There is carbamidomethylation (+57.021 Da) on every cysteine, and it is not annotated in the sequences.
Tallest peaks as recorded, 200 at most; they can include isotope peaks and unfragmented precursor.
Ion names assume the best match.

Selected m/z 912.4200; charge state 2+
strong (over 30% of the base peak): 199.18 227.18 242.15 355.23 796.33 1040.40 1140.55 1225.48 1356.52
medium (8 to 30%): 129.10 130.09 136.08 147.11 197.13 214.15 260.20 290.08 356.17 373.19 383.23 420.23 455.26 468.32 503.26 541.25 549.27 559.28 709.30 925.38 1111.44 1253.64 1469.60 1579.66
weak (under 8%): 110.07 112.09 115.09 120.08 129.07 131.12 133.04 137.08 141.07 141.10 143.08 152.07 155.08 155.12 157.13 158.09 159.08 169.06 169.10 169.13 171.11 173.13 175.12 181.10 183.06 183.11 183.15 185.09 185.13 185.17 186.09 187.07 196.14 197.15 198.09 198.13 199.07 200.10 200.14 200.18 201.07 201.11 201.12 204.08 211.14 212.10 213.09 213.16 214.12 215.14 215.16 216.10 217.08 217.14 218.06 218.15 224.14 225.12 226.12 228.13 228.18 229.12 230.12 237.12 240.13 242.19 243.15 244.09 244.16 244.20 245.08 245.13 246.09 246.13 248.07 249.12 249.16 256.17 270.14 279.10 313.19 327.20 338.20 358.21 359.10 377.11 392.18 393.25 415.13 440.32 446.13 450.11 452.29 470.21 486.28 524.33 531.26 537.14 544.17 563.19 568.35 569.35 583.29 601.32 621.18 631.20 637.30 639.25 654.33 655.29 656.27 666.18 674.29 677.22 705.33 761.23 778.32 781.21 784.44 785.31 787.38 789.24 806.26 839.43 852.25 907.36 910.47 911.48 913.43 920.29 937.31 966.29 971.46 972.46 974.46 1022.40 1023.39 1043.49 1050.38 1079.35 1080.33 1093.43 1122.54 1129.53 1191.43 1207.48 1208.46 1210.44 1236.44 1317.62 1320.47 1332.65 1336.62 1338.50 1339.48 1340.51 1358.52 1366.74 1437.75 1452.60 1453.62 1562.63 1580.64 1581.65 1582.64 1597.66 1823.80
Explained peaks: 147.11 [y1 +K] | 260.20 [y2 +I] | 420.23 [y3 +C] | 549.27 [y4 +E] | 709.30 [y5 +C] | 796.33 [y6 +S] | 925.38 [y7 +E] | 1040.40 [y8 +D] | 1111.44 [y9 +A] | 1225.48 [y10 +N] | 1356.52 [y11 +M] | 1469.60 [y12 +L] | 1597.66 [y13 +Q] | 227.18 [b2 +LI] | 355.23 [b3 +Q] | 468.32 [b4 +L] | 784.44 [b7 +MNA] | 129.10 [y1-H2O] | 130.09 [y1-NH3] | 242.19 [y2-H2O] | 531.26 [y4-H2O] | 778.32 [y6-H2O] | 907.36 [y7-H2O] | 1022.40 [y8-H2O] | 1093.43 [y9-H2O] | 1208.46 [y10-NH3] | 1338.50 [y11-H2O] | 1339.48 [y11-NH3] | 1579.66 [y13-H2O] | 1580.64 [y13-NH3] | 199.18 [a2] | 440.32 [a4] | 158.09 [int NA-CO] | 159.08 [int AD-CO] | 186.09 [int NA] | 187.07 [int AD] | 199.07 [int ES-H2O] | 214.15 [int IQ-CO] | 217.08 [int ES] | 217.14 [int LM-CO] | 242.15 [int IQ] | 245.08 [int DE] | 245.13 [int LM] | 246.09 [int MN] | 248.07 [int SC] | 290.08 [int CE] | 359.10 [int ESC-H2O] | 373.19 [int QLM] | 377.11 [int ESC] | 450.11 [int CEC] | 486.28 [int IQLM] | 537.14 [int SCEC] | 133.04 [imm C(cam)] | 200.18 [a2 13C] | 215.16 [int IQ-CO 13C] | 228.18 [b2 13C] | 243.15 [int IQ 13C] | 1581.65 [y13-NH3 13C]
Possible sequences: {"LIQLMNADESCECIK": "99%"}
Bonds covered: 13 of 14; Order not fixed by the main ion series: none

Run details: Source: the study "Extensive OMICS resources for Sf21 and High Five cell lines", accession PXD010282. Organisms in this study: Spodoptera frugiperda and Trichoplusia ni. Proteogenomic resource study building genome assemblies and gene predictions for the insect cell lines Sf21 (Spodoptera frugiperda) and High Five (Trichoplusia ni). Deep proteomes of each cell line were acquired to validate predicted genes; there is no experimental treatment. Sample conditions: strain: Sf21; material: cells; extract: tryptic peptides, high pH reversed-phase prefractionated; method: MaxQuant Andromeda peak list, HCD FTMS. Digestion enzyme: trypsin. Peaks come from MaxQuant's processed lists, in which most multiply charged fragments are given as 1+.